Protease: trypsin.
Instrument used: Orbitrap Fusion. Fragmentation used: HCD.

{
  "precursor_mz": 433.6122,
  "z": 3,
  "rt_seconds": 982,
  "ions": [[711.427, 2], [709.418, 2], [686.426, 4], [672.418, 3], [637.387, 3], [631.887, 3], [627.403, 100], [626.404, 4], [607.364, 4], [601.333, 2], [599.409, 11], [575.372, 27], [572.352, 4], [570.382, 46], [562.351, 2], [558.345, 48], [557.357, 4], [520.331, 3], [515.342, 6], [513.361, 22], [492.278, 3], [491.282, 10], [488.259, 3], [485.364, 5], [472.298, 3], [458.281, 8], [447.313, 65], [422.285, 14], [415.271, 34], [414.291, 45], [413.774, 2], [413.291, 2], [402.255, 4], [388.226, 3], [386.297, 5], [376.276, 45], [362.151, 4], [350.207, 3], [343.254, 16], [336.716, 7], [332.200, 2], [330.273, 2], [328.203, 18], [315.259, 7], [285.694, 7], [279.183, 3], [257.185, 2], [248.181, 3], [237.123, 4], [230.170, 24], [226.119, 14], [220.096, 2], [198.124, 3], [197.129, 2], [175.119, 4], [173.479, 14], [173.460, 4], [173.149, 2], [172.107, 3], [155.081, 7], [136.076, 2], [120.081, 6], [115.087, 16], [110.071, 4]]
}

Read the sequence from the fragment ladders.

Neutral mass 1297.815 Da (precursor m/z 433.6122, 3+).

Reading the y ions from the C-terminus, with water plus a proton (19.018) as the start:
y1 376.276: +357.258 = K(+229.16)
y2 447.313: +71.037 = A
y3 575.372: +128.059 = Q
y4 672.418: +97.046 = P
From the final y ion to the whole peptide (MH+): 626.40 = a stretch that the mass alone does not identify

Stepping through the b ions from the N-terminus, beginning from a proton (1.007):
b1 343.254: +342.247 = L/I with the terminal +229.16
b2 414.291: +71.037 = A
b3 513.361: +99.070 = V
b4 570.382: +57.021 = G
b5 627.403: +57.021 = G

With a calculated mass of 1297.812 Da, [+229.1629]-LAVGGPQAK[+229.1629] is the matched peptide. The mass differences alone cannot distinguish L from I.

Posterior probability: 0.99
Fragment ions:
155.081: GP internal
198.124: PQ-CO internal
226.119: PQ internal
230.170: cleaved tag
315.259: a1
328.203: y4-NH3++
336.716: y4++
343.254: b1
376.276: y1
386.297: a2
414.291: b2
447.313: y2
485.364: a3
513.361: b3
558.345: y3-NH3
570.382: b4
575.372: y3
599.409: a5
627.403: b5
672.418: y4